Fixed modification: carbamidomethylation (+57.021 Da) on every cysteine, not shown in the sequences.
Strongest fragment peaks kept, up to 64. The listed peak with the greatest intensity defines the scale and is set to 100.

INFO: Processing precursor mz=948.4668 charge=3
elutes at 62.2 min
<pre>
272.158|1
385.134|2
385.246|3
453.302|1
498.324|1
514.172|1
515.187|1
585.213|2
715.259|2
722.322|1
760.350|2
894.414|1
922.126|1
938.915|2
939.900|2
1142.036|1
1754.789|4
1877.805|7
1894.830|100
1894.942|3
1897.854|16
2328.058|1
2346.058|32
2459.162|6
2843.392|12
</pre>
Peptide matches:
1. IGTLLPM(ox)QSVYPGITSHVHVQM(ox)CDK [0.60]
Observed mass: 2842.379 Da
Peak assignments:
- 894.414: y15++
- 2346.058: y20
- 2459.162: y21
- 272.158: b3
- 385.246: b4
- 498.324: b5
- 2328.058: y20-H2O
- 2843.392: p

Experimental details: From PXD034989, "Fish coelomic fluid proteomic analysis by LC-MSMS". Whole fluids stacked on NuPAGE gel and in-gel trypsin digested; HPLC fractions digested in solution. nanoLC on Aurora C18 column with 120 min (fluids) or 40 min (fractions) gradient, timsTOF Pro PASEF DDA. Enzyme used for proteolysis: trypsin. The mass spectrometer was timsTOF Pro.